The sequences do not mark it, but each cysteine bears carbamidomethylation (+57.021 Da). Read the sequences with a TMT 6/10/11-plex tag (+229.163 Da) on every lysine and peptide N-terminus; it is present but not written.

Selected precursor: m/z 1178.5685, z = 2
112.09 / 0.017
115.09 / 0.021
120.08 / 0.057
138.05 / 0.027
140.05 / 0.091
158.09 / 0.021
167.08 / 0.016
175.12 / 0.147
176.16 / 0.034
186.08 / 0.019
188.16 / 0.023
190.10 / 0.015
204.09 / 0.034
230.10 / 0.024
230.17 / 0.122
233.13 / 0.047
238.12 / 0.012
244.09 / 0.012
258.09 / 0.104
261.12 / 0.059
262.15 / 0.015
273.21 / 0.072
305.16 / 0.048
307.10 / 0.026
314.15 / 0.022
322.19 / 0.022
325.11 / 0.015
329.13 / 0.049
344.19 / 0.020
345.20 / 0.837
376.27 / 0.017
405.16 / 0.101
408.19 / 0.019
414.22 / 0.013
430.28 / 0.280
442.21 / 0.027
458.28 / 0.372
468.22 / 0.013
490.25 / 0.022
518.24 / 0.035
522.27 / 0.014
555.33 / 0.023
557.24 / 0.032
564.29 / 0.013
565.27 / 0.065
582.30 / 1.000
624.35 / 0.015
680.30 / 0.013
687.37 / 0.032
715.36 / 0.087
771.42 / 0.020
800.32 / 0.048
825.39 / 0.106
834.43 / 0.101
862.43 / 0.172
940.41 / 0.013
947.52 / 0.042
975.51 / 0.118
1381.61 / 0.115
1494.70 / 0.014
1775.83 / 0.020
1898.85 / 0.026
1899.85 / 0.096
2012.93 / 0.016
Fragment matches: 582.30 y4; 345.20 b1; 458.28 b2; 430.28 a2; 862.43 b5; 175.12 y1; 230.17 cleaved tag; 975.51 b6; 1381.61 y11; 825.39 y6; 258.09 int PC; 834.43 a5; 405.16 int PCF; 715.36 b4; 565.27 y4-NH3; 261.12 int PY; 120.08 Imm-F; 329.13 int PCA; 305.16 y2-NH3; 233.13 int PY-CO; 947.52 a6; 518.24 y8-H2O++; 687.37 a4; 557.24 int PCAID; 442.21 int IPCA; 1898.85 y15; 230.10 int PC-CO; 555.33 b3; 322.19 y2; 158.09 y1-NH3; 408.19 int PYF; 112.09 Imm-R-NH3; 1494.70 y12; 468.22 y3-NH3; 940.41 y7; 680.30 y5-NH3; 564.29 y4-H2O; 244.09 int DQ
Ranked matches:
#1 DIPCFIPCAIDQDPYFR (99%)
Formula: C104[13C]4H159N24[15N]O30S2
Calculated monoisotopic mass: 2355.1231 Da
Cleavages seen: 11 of 16
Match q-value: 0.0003
From protein: Tryptophan--tRNA ligase, cytoplasmic (NEMVEDRAFT_v1g217048, A7ST23)
Residues: 227-243
Stretches of unproven order: P7-I10, Q12-D13, P14-Y15

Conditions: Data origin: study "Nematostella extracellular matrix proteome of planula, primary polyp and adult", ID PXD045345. Sample source (organism): Nematostella vectensis. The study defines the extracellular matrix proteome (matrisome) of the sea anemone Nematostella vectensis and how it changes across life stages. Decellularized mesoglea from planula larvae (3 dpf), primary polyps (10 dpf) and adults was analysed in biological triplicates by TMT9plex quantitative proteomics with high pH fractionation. Digestion: trypsin. The data come from Q Exactive.